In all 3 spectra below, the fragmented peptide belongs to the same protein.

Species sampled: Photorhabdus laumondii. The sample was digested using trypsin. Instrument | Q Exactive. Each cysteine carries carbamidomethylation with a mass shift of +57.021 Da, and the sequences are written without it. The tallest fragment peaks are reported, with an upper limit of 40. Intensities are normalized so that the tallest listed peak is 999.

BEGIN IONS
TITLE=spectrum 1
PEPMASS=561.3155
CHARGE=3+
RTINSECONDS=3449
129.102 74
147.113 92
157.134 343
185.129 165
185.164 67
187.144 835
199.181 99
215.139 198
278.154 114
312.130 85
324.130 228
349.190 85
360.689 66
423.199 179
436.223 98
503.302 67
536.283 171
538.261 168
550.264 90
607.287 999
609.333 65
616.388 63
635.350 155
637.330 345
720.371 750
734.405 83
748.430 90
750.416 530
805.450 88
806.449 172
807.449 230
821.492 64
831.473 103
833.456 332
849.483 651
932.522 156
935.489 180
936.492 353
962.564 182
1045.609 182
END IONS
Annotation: y1+ (147.11); y2+ (278.15); y3+ (349.19); y4+ (436.22); y5+ (550.26); y6+ (607.29); y7+ (720.37); y7++ (360.69); y8+ (833.46); y9+ (932.52); y10+ (1045.61); y14++ (734.41); b2+ (215.14); b5+ (538.26); b6+ (637.33); b7+ (750.42); b8+ (849.48); b9+ (962.56); y1-H2O+ (129.10); b8-H2O+ (831.47); a2+ (187.14); a6+ (609.33); a8+ (821.49); IA-CO internal (157.13); IA internal (185.13); ADH internal (324.13); ADHV internal (423.20)
Leading candidate: TIADHVLVIIGNSAMK (99%)

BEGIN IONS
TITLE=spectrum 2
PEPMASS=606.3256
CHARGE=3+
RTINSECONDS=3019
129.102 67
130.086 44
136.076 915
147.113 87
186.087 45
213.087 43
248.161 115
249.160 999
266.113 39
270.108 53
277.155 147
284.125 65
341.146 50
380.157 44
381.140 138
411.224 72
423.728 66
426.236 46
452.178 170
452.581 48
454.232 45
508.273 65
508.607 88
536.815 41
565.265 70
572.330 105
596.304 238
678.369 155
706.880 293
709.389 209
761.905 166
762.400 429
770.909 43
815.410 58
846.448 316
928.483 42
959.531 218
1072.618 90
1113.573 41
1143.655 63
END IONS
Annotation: y1+ (147.11); y2+ (248.16); y3+ (411.22); y5+ (596.30); y6+ (709.39); y7+ (846.45); y7++ (423.73); y8+ (959.53); y9+ (1072.62); y9++ (536.82); y10+ (1143.66); y10++ (572.33); y12++ (678.37); y13++ (706.88); y14++ (770.91); b2+ (277.16); y1-H2O+ (129.10); y1-NH3+ (130.09); y14-H2O++ (761.91); y14-NH3++ (762.40); a2+ (249.16); QG internal (186.09); PD internal (213.09); GPD internal (270.11); PDA internal (284.13); GPDA internal (341.15); imm Y (136.08)
Leading candidate: YIQGPDALLHIGQYTK (99%)

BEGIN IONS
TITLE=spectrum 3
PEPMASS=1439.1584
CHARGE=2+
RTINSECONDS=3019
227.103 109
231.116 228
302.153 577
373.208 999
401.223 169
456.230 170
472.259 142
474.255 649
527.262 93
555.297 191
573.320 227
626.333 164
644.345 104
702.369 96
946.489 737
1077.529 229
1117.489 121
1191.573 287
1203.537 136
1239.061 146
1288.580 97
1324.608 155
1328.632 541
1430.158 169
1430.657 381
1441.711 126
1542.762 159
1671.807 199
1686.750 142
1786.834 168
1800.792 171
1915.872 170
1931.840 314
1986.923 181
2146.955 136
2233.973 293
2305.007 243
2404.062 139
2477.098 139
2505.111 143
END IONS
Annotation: y3+ (373.21); y4+ (474.26); y6+ (702.37); y8+ (946.49); y9+ (1077.53); y10+ (1191.57); y11+ (1328.63); y12+ (1441.71); y13+ (1542.76); y14+ (1671.81); y15+ (1786.83); y16+ (1915.87); y17+ (1986.92); y18+ (2146.96); y19+ (2233.97); y19++ (1117.49); y21++ (1203.54); y22+ (2477.10); y22++ (1239.06); y23++ (1288.58); b2+ (231.12); b3+ (302.15); b4+ (401.22); b5+ (472.26); b7+ (644.35); b16+ (1686.75); b17+ (1800.79); b18+ (1931.84); b21+ (2305.01); b22+ (2404.06); b23+ (2505.11); b6-H2O+ (555.30); b7-H2O+ (626.33); prec-H2O++ (1430.16); prec-NH3++ (1430.66); PE internal (227.10)
Leading candidate: VMAVATASCAEDETIHNMPFEVTPEK (99%)

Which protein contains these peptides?
Glycerol dehydrogenase (GPY51_23010, A0A6L9JRX2).

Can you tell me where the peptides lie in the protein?
YIQGPDALLHIGQYTK (11-26), TIADHVLVIIGNSAMK (27-42), VMAVATASCAEDETIHNMPFEVTPEK (324-349).

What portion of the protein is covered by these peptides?
Coverage by residue: 58 of 366 (16%).